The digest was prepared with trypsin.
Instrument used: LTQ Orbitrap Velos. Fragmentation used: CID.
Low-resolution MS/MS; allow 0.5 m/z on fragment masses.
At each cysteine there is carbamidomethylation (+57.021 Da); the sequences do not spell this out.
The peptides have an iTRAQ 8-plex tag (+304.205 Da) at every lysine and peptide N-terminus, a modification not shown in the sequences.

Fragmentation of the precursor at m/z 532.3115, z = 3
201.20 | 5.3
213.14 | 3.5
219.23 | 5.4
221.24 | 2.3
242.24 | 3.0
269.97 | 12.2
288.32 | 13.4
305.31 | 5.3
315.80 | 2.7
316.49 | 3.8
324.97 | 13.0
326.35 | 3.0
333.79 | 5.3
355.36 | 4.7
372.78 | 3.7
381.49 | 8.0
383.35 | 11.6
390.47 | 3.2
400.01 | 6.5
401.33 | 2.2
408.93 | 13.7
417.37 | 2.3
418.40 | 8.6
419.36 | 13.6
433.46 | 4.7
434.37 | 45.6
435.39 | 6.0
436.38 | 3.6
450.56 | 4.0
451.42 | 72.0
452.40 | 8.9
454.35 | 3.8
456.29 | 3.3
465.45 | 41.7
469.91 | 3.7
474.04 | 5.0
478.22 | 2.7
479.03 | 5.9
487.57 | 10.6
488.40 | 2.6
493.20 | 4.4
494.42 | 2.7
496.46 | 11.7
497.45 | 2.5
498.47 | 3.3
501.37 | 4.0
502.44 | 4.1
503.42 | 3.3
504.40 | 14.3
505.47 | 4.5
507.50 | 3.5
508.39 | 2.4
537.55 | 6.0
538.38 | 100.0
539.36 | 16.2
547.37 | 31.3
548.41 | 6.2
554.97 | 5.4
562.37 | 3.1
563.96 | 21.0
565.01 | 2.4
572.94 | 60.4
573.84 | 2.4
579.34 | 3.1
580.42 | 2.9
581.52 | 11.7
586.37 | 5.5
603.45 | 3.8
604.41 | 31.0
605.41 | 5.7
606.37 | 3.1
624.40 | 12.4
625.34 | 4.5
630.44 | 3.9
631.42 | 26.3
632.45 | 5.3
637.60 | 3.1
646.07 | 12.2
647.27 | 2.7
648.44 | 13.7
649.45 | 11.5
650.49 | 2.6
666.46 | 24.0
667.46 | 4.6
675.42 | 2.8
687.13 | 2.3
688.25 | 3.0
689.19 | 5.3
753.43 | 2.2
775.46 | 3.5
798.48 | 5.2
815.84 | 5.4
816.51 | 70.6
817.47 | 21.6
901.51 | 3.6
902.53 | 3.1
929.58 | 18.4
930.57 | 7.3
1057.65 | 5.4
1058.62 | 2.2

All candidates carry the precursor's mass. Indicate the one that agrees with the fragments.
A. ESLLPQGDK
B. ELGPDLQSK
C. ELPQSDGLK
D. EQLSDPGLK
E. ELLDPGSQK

B - ELGPDLQSK.

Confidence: very high, 99%
Peak identities: 269.97 = y2^2, 408.93 = b5^2, 434.37 = b1, 435.39 = b1 iso1, 451.42 = y1, 452.40 = y1 iso1, 465.45 = b6^2, 487.57 = y6-H2O^2, 496.46 = y6^2, 538.38 = y2, 539.36 = y2 iso1, 547.37 = b2, 548.41 = b2 iso1, 563.96 = b8-H2O^2, 572.94 = b8^2, 581.52 = y8^2, 586.37 = b3-H2O, 604.41 = b3, 605.41 = b3 iso1, 648.44 = y3-H2O, 666.46 = y3, 667.46 = y3 iso1, 816.51 = b5, 817.47 = b5 iso1, 929.58 = b6, 930.57 = b6 iso1, 1057.65 = b7, 1058.62 = b7 iso1